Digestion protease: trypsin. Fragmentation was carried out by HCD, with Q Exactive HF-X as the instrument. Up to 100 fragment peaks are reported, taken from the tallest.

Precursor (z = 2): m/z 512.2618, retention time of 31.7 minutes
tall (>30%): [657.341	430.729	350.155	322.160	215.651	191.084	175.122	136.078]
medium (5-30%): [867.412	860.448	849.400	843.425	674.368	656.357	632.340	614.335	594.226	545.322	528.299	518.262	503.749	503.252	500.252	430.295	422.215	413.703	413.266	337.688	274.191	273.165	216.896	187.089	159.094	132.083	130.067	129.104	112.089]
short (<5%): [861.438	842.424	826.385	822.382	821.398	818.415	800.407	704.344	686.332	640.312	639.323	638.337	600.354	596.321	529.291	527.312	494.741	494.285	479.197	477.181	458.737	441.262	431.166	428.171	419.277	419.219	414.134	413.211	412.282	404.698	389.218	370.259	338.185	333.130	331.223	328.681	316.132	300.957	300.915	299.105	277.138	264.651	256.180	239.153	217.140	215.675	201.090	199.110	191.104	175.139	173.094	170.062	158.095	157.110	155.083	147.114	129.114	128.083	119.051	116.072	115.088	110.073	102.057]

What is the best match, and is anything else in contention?
YWEDVRR [0.99]

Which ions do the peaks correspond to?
[(102.06, "immonium E"), (112.09, "immonium R-NH3"), (129.11, "immonium R"), (136.08, "immonium Y"), (157.11, "y1-H2O"), (158.10, "y1-NH3"), (159.09, "immonium W"), (175.12, "y1"), (256.18, "internal VR"), (264.65, "y4-NH3++"), (273.17, "y4++"), (316.13, "internal WE"), (322.16, "a2"), (328.68, "y5-H2O++"), (331.22, "y2"), (337.69, "y5++"), (350.16, "b2"), (412.28, "y3-H2O"), (413.27, "y3-NH3"), (422.22, "y6-NH3++"), (430.30, "y3"), (430.73, "y6++"), (479.20, "b3"), (500.25, "internal EDVR"), (503.25, "p-H2O++"), (503.75, "p-NH3++"), (527.31, "y4-H2O"), (528.30, "y4-NH3"), (545.32, "y4"), (594.23, "b4"), (656.36, "y5-H2O"), (657.34, "y5-NH3"), (674.37, "y5"), (843.43, "y6-NH3"), (849.40, "b6"), (860.45, "y6")]

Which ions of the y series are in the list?
y1, y2, y3, y4, y5 and y6.

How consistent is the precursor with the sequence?
By calculation the m/z is 512.2540, which means an error of +15.3 ppm.